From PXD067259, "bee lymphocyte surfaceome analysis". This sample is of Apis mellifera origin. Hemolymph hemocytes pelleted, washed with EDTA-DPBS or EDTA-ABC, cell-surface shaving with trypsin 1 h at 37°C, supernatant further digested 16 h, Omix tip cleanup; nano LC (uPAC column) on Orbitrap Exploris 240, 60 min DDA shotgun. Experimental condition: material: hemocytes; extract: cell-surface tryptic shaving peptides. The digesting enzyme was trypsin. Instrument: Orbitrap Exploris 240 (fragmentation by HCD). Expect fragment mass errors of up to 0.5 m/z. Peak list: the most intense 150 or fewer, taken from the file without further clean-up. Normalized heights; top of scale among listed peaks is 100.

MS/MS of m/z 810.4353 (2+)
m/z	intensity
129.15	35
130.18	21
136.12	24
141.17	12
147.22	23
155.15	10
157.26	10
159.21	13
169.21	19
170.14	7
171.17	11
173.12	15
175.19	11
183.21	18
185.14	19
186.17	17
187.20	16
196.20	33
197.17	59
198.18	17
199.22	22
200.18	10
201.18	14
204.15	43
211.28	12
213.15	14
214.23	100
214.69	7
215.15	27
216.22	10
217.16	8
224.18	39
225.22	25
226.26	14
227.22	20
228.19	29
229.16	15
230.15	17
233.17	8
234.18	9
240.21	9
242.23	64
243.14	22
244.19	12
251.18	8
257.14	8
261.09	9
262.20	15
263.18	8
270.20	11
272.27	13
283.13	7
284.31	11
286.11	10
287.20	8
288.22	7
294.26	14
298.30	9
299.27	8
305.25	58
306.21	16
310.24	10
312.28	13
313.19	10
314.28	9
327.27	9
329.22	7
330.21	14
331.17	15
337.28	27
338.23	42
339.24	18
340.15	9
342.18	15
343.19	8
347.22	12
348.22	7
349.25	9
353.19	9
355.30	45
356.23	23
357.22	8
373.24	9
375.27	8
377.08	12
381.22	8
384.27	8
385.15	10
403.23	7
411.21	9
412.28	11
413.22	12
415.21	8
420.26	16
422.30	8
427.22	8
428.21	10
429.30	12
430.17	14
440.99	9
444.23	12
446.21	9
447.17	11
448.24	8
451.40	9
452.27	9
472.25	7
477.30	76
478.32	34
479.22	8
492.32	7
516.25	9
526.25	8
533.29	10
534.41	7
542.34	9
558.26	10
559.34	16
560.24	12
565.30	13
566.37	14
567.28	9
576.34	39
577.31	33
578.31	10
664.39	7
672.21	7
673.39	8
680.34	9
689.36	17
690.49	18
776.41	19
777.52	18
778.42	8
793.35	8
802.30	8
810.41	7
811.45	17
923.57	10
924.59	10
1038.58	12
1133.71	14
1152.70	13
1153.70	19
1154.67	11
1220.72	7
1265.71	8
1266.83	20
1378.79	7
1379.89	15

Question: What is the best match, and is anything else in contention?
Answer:
* QLLLDNFSLVGDTGK - 99%

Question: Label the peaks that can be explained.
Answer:
  147.22 y1
  204.15 y2
  305.25 y3
  420.26 y4
  477.30 y5
  576.34 y6
  689.36 y7
  776.41 y8
  923.57 y9
  1152.70 y11
  1265.71 y12
  1378.79 y13
  242.23 b2
  355.30 b3
  129.15 y1-18
  403.23 y4-17
  559.34 y6-17
  224.18 b2-18
  337.28 b3-18
  338.23 b3-17
  451.40 b4-17
  565.30 b5-18
  566.37 b5-17
  680.34 b6-17
  214.23 a2
  327.27 a3

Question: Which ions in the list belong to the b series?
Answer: b2 and b3.